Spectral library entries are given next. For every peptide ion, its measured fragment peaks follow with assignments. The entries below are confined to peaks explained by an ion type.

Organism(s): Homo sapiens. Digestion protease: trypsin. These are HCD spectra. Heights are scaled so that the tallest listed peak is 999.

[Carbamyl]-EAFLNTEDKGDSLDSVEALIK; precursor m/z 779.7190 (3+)
173.056 Th, 999 <b(1)> / 191.117 Th, 60 <internal AF-CO> / 201.087 Th, 38 <internal EA> / 216.098 Th, 58 <a(2)> /
219.113 Th, 126 <internal AF> / 228.135 Th, 79 <internal LN> / 233.165 Th, 75 <internal FL-CO> / 244.093 Th, 966 <b(2)> /
244.130 Th, 39 <internal DK> / 260.197 Th, 197 <y(2)> / 261.158 Th, 67 <internal FL> / 363.166 Th, 34 <a(3)> /
373.282 Th, 69 <y(3)> / 387.190 Th, 42 <internal SVEA> / 391.162 Th, 385 <b(3)> / 444.320 Th, 146 <y(4)> /
573.360 Th, 51 <y(5)> / 759.462 Th, 172 <y(7)> / 874.486 Th, 206 <y(8)> / 917.458 Th, 56 <y(17)++> /
1246.650 Th, 137 <y(12)>
Confidence: 99%